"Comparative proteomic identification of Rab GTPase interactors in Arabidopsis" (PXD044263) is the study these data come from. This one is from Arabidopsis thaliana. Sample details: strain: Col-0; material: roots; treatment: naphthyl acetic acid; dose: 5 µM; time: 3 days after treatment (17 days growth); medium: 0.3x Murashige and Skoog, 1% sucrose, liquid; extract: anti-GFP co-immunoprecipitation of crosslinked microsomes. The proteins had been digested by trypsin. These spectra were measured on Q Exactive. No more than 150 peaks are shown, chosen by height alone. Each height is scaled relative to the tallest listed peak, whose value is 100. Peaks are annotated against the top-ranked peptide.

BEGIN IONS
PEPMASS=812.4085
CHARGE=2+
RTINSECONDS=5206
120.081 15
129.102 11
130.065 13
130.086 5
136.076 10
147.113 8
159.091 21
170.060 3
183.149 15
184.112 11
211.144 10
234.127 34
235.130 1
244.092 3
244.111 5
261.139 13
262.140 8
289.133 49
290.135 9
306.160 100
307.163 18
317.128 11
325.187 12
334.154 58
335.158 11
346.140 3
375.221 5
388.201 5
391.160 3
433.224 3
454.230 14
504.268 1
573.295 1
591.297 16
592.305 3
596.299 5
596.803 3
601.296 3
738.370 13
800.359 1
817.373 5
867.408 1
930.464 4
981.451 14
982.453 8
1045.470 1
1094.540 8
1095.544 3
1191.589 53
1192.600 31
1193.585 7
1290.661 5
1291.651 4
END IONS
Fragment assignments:
- y1 +K, 147.113
- y3 +LD, 375.221
- y4 +E, 504.268
- y5 +S, 591.297
- y6 +F, 738.370
- y7 +E, 867.408
- y8 +N, 981.451
- y9 +L, 1094.540
- y10 +P, 1191.589
- y10++, 596.299
- y11 +V, 1290.661
- b2 +WF, 334.154
- b3 +V, 433.224
- y1-H2O, 129.102
- y1-NH3, 130.086
- y5-H2O, 573.295
- a2, 306.160
- int(PL-CO), 183.149
- int(PL), 211.144
- int(NE), 244.092
- int(PLN), 325.187
- int(NEF), 391.160
- int(PLNE), 454.230
- int(PLNEF), 601.296
- F immonium, 120.081
- W immonium, 159.091
- a2 iso1, 307.163
- b2 iso1, 335.158
- y5 iso1, 592.305
- y10++ iso1, 596.803
- y8 iso1, 982.453
- y9 iso1, 1095.544
- y10 iso1, 1192.600
Ranking:
1. WFVPLNEFSELDK (prob. 0.99)
Modified residues: none; Molecular formula: C78H110N16O22; Explained intensity: 71%; Bonds covered: 10 of 12; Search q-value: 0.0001; Measured neutral mass: 1622.802 Da; Order not shown by the fragments: W1-F2, L11-D12